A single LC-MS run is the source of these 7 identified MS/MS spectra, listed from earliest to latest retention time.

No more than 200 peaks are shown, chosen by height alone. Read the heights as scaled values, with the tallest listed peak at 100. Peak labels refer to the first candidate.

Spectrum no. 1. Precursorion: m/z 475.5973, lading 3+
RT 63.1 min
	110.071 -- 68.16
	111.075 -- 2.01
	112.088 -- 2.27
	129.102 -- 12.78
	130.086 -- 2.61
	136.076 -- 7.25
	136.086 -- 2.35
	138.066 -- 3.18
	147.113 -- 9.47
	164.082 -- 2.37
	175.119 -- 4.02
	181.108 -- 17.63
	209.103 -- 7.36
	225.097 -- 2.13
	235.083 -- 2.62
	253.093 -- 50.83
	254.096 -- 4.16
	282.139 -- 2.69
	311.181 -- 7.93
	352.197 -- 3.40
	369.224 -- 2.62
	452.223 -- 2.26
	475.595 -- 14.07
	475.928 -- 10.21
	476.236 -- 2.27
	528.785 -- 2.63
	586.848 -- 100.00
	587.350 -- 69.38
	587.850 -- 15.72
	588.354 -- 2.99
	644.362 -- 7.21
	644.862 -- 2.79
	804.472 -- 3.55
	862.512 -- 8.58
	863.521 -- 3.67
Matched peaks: 586.848 y11++ | 587.350 y11++ isotope | 110.071 immonium H | 253.093 b2+ | 587.850 y11++ 2nd isotope | 475.595 p+++ | 475.928 p+++ isotope | 862.512 y8+ | 311.181 internal PGR | 644.362 y12++ | 254.096 b2+ isotope | 175.119 y1+ | 863.521 y8+ isotope | 352.197 y3-NH3+ | 588.354 y11++ 3rd isotope | 644.862 y12++ isotope | 282.139 b5++ | 528.785 b10++ | 369.224 y3+ | 235.083 b2-H2O+ | 112.088 immonium R-NH3 | 225.097 a2+ | 111.075 immonium H isotope
Possible peptides: {"HDPGRPISPVPPR": "90%"}
Organism: Caenorhabditis elegans

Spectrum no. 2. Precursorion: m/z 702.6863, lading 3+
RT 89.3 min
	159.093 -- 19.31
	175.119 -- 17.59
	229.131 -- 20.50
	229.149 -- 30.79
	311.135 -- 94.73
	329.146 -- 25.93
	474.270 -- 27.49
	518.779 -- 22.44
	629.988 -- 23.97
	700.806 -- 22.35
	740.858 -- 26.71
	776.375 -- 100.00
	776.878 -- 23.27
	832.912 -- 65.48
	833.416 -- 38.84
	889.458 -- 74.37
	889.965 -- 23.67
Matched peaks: 776.375 y13++ | 311.135 b3-H2O+ | 889.458 y15++ | 832.912 y14++ | 833.416 y14++ isotope | 474.270 y4+ | 740.858 y12++ | 329.146 b3+ | 889.965 y15++ isotope | 776.878 y13++ isotope | 518.779 y8++ | 229.131 y2-NH3+ | 175.119 y1+
Possible peptides: {"EAQLLAEEADRKYDEVAR": "90%"}
Organism: Caenorhabditis elegans

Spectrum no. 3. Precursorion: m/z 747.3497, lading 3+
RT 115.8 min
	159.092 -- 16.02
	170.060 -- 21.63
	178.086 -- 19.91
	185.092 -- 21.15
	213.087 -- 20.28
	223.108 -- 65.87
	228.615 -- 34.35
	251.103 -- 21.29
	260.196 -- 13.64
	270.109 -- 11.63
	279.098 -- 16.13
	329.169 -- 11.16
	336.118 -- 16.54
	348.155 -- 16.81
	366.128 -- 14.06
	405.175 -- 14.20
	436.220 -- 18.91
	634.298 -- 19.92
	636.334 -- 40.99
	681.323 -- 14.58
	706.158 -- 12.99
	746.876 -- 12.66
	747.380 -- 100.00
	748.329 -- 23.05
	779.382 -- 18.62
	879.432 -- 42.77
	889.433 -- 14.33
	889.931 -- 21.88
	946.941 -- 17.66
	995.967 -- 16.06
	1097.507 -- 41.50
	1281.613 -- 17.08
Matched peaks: 223.108 a2+ | 1097.507 y9+ | 889.931 y15++ isotope | 251.103 b2+ | 779.382 y13++ | 946.941 y16++ | 1281.613 y11+ | 348.155 b3+ | 336.118 internal DGY | 889.433 y15++ | 260.196 y2+ | 270.109 internal PDG
Possible peptides: {"YSPDGYYLALSGDRDC(cam)FIK": "90%"}
Organism: Caenorhabditis elegans

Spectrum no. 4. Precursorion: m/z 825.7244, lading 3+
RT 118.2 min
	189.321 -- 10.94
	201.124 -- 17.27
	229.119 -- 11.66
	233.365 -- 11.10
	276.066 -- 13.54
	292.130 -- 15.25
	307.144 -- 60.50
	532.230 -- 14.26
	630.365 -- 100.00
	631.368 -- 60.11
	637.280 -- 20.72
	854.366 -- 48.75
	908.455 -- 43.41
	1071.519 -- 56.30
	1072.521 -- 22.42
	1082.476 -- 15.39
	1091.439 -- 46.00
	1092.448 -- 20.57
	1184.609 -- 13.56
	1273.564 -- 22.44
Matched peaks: 630.365 y5+ | 307.144 y2+ | 631.368 y5+ isotope | 1071.519 y8+ | 1091.439 b10+ | 908.455 y7+ | 1072.521 y8+ isotope | 637.280 b12-H2O++ | 1092.448 b10+ isotope | 201.124 internal IS | 1184.609 y9+ | 276.066 b2+
Possible peptides: {"C(cam)DSGIREGSEISIYYDPLIC(cam)K": "90%"}
Organism: Caenorhabditis elegans

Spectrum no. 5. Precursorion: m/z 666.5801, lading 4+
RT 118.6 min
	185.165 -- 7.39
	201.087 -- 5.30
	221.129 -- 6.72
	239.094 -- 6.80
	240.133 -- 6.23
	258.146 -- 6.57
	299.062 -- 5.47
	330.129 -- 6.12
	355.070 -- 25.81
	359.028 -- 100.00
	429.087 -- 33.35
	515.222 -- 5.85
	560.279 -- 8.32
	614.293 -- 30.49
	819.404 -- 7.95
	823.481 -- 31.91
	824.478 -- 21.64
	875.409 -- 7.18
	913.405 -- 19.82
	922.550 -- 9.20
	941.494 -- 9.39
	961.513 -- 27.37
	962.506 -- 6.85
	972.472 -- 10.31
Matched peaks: 823.481 y7+ | 614.293 b5+ | 824.478 y7+ isotope | 913.405 b8+ | 922.550 y8+ | 819.404 y15++ | 221.129 a2+ | 330.129 internal AEE | 515.222 b4+
Possible peptides: {"TFEHVPSDIGAEEAEEVGVEHLLR": "90%"}
Organism: Caenorhabditis elegans

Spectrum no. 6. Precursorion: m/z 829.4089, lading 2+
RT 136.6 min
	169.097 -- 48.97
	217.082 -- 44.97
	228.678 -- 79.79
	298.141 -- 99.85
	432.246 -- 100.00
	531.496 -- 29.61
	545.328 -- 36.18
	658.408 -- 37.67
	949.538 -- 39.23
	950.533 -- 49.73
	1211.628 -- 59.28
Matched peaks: 432.246 y4+ | 298.141 b3-H2O+ | 1211.628 y10+ | 169.097 b2-H2O+ | 217.082 internal SE | 949.538 y8+ | 658.408 y6+ | 545.328 y5+
Possible peptides: {"VSEMDFYQLLGVEK": "90%"}
Organism: Caenorhabditis elegans

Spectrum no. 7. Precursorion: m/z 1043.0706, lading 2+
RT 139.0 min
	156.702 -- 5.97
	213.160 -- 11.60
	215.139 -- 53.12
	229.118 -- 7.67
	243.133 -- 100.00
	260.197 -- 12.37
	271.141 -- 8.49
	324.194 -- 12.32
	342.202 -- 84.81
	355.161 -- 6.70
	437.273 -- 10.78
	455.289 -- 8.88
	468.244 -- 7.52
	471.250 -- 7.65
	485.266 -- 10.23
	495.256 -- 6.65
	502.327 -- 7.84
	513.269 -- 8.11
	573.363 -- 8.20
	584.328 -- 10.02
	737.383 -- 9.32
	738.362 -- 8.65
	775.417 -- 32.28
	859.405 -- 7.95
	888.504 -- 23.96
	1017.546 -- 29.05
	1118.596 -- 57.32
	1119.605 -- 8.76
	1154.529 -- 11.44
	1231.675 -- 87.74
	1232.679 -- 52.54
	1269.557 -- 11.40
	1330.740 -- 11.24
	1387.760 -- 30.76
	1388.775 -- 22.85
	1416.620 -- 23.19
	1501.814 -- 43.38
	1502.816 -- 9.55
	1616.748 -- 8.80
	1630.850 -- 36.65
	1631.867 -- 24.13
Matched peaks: 243.133 b2+ | 1231.675 y11+ | 342.202 b3+ | 1118.596 y10+ | 215.139 a2+ | 1232.679 y11+ isotope | 1501.814 y14+ | 1630.850 y15+ | 775.417 y7+ | 1387.760 y13+ | 1017.546 y9+ | 1631.867 y15+ isotope | 888.504 y8+ | 1388.775 y13+ isotope | 260.197 y2+ | 324.194 b3-H2O+ | 213.160 internal LV | 1330.740 y12+ | 437.273 b4-H2O+ | 584.328 b5+ | 1502.816 y14+ isotope | 737.383 b7-H2O+ | 455.289 b4+ | 1119.605 y10+ isotope | 738.362 b7-NH3+ | 271.141 internal NGV | 573.363 y5+ | 502.327 y4+
Possible peptides: {"ELVLENGVLTEISDAEILK": "99%"}
Organism: Caenorhabditis elegans
Likely co-fragmented peptide: VEIESLFDGEDFSETLTR (2+), giving 229.118 b2+ | 1154.529 y10+ | 1269.557 y11+ | 1416.620 y12+ | 1616.748 y14+

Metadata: Material from Caenorhabditis elegans was analysed. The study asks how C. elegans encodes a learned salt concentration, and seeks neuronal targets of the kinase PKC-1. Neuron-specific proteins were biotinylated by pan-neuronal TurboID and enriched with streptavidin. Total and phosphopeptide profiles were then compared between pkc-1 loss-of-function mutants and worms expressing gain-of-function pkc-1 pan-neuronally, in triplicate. Sample conditions: material: whole animals, neuronal proteins labelled by TurboID; genotype: pkc-1(nj3) loss of function; pan-neuronal TurboID; time: young adult; extract: streptavidin-enriched proteins, total peptides. Enzyme used for proteolysis: trypsin. Fragmentation by HCD; spectra measured on Q Exactive HF.